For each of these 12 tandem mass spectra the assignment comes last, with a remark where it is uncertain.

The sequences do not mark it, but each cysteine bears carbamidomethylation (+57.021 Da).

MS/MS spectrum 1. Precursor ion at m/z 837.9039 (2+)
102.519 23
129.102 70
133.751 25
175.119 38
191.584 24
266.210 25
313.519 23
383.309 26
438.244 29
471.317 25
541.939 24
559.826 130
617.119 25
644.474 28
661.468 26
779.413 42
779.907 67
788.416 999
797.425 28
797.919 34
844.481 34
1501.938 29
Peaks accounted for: -
Putative peptide: unknown
Observed mass: 1673.793 Da

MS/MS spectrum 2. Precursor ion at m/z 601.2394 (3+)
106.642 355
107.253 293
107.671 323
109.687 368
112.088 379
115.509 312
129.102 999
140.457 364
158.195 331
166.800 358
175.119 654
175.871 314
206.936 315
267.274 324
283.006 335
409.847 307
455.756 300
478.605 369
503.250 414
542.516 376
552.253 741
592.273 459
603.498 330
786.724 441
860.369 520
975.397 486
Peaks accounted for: -
Putative peptide: no confident match
Observed mass: 1800.696 Da

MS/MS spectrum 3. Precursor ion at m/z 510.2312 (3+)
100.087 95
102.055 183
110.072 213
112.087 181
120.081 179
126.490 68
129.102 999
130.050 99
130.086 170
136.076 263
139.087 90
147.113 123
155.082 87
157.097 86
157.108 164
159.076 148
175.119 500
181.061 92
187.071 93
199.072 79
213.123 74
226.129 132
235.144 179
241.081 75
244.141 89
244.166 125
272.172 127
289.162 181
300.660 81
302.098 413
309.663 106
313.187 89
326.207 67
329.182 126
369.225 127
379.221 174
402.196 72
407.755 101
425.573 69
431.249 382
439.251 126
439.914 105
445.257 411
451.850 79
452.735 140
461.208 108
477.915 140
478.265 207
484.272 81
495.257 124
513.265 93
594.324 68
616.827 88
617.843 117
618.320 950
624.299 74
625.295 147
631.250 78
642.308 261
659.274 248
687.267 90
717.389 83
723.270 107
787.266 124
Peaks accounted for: -
Putative peptide: unassigned
Observed mass: 1527.672 Da

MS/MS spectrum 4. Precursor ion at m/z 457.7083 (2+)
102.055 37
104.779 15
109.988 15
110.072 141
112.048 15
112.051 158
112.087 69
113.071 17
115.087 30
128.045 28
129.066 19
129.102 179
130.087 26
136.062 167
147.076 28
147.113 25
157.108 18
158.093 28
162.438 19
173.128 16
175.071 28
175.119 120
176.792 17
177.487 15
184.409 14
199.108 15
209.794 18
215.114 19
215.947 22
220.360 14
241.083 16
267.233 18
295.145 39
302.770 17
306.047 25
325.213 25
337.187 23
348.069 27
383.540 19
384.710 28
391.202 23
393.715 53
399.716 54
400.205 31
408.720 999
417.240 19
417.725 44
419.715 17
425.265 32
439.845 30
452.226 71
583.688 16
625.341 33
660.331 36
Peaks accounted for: -
Putative peptide: no peptide assigned
Observed mass: 913.402 Da

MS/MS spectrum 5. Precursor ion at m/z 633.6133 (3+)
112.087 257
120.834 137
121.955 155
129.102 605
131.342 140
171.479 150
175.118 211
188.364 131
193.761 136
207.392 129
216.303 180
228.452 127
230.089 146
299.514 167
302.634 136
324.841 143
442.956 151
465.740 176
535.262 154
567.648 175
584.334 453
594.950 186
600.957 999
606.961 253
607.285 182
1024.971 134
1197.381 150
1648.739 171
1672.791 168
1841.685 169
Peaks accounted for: -
Putative peptide: not identified
Observed mass: 1897.818 Da

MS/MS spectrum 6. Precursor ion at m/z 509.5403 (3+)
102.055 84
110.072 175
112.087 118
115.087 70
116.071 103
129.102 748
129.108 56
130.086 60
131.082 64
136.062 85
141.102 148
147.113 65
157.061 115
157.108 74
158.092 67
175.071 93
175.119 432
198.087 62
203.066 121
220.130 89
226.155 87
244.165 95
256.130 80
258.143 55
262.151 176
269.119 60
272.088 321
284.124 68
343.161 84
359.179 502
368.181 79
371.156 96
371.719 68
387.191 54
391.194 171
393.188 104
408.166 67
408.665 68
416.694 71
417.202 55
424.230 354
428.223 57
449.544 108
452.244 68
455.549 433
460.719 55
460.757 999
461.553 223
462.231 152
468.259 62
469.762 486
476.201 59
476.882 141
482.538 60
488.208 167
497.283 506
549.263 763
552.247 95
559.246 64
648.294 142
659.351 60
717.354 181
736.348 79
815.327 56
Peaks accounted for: -
Putative peptide: no confident match
Observed mass: 1525.599 Da

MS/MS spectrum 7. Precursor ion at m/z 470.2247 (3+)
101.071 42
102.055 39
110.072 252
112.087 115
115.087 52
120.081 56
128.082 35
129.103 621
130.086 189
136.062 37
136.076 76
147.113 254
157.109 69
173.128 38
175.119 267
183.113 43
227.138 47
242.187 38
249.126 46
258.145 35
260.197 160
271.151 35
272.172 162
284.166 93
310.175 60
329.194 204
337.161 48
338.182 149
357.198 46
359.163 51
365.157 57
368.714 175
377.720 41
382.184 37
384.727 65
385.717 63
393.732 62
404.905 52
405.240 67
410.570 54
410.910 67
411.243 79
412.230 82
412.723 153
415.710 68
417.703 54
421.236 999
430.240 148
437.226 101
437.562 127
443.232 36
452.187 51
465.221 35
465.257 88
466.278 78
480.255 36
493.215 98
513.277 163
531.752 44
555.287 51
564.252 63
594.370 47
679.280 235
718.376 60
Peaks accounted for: -
Putative peptide: no confident match
Observed mass: 1407.652 Da

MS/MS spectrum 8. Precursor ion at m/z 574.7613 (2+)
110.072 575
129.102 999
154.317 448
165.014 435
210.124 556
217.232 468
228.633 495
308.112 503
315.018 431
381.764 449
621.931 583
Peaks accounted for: -
Putative peptide: unknown
Observed mass: 1147.508 Da

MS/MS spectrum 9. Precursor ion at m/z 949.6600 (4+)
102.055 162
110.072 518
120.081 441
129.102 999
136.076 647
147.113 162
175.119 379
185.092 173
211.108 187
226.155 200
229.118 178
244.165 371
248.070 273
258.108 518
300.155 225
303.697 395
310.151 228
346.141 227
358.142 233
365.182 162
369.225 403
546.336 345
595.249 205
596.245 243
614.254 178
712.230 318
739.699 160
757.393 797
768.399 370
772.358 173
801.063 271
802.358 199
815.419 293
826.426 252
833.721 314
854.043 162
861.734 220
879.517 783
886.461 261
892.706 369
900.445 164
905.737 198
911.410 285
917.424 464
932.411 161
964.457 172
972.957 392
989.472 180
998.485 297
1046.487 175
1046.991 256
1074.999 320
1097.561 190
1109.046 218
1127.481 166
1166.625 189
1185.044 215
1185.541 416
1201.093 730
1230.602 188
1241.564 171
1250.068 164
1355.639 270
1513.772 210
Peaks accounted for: -
Putative peptide: no reliable match
Observed mass: 3794.611 Da

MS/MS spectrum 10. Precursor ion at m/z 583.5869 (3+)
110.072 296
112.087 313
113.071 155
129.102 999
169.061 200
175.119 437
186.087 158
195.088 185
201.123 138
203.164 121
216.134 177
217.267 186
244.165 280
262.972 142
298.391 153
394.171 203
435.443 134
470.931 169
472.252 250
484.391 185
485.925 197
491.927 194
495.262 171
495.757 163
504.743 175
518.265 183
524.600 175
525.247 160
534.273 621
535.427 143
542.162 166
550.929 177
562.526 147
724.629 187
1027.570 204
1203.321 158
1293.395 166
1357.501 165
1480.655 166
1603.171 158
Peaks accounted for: -
Putative peptide: unknown
Observed mass: 1747.739 Da

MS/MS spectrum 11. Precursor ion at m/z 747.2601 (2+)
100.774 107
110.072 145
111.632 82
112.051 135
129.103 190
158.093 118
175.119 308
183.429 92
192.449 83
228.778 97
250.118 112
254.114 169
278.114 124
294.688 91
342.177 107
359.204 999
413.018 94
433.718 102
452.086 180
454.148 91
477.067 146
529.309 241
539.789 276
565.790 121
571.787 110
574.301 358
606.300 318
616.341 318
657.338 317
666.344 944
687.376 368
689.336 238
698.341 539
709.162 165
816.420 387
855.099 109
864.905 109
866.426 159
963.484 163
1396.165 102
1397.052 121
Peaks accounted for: -
Putative peptide: no peptide assigned
Observed mass: 1492.506 Da

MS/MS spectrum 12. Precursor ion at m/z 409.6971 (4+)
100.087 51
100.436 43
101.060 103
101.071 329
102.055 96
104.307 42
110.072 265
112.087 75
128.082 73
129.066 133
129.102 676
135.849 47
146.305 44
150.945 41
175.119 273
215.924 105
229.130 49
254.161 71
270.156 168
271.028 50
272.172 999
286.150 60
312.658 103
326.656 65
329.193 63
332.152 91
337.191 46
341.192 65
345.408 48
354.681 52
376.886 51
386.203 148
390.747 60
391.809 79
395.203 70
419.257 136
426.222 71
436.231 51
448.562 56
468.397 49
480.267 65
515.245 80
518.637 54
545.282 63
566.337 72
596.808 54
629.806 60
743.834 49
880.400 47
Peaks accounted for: -
Putative peptide: no confident match
Observed mass: 1634.759 Da

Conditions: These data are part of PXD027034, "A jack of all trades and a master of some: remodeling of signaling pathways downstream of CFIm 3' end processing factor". organism=Homo sapiens. The mass spectrometer was Q Exactive HF.